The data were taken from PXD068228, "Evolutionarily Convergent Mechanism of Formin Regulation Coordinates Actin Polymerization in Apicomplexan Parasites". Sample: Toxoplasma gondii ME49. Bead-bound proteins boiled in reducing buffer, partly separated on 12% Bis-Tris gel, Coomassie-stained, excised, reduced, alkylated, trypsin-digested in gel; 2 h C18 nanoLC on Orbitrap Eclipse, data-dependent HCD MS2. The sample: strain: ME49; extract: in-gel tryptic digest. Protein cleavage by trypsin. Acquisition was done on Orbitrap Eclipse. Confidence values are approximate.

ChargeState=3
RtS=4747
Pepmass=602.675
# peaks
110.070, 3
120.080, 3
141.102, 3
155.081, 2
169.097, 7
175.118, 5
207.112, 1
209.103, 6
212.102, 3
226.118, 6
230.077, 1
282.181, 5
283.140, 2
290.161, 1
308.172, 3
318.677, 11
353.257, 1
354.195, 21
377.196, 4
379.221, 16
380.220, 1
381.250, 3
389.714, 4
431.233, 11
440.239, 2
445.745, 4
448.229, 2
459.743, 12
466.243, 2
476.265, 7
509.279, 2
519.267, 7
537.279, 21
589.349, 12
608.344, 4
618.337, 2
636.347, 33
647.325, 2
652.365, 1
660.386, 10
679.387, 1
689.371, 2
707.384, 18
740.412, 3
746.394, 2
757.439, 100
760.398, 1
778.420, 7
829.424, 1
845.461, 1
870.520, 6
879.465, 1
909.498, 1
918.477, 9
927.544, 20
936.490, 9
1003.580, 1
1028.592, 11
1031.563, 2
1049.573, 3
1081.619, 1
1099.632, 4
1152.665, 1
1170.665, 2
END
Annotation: 175.118 y1+ +R, 377.196 y3+ +MA, 476.265 y4+ +V, 589.349 y5+ +L, 660.386 y6+ +A, 757.439 y7+ +P, 379.221 y7++, 870.520 y8+ +L, 927.544 y9+ +G, 1028.592 y10+ +T, 1099.632 y11+ +A, 1170.665 y12+ +A, 209.103 b2+ +HA, 308.172 b3+ +V, 466.243 b5+ +AS, 537.279 b6+ +A, 636.347 b7+ +V, 318.677 b7++, 707.384 b8+ +A, 354.195 b8++, 778.420 b9+ +A, 389.714 b9++, 879.465 b10+ +T, 440.239 b10++, 936.490 b11+ +G, 1049.573 b12+ +L, 740.412 y7-NH3+, 1081.619 y11-H2O+, 1152.665 y12-H2O+, 290.161 b3-H2O+, 448.229 b5-H2O+, 519.267 b6-H2O+, 618.337 b7-H2O+, 689.371 b8-H2O+, 431.233 b10-H2O++, 918.477 b11-H2O+, 459.743 b11-H2O++, 1031.563 b12-H2O+, 509.279 a6+, 679.387 a8+, 141.102 PA-CO internal, 169.097 PA internal, 282.181 LPA internal, 381.250 PALV internal, 110.070 Imm-H
Candidate: HAVASAVAATGLPALVMAR, probability 0.99
Modifications: none | Elemental formula: C79H136N24O22S | Calculated monoisotopic mass: 1804.9982 Da | Matched intensity: 91% | Bond coverage: 15 of 18 | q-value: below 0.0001 | Source protein: Ribosomal protein RPL4 (RPL4, S8ESF3) | Taxon: Toxoplasma gondii | Neutral mass: 1805.003 Da | Residues the ladder does not order: H1-A2, A4-S5, M17-A18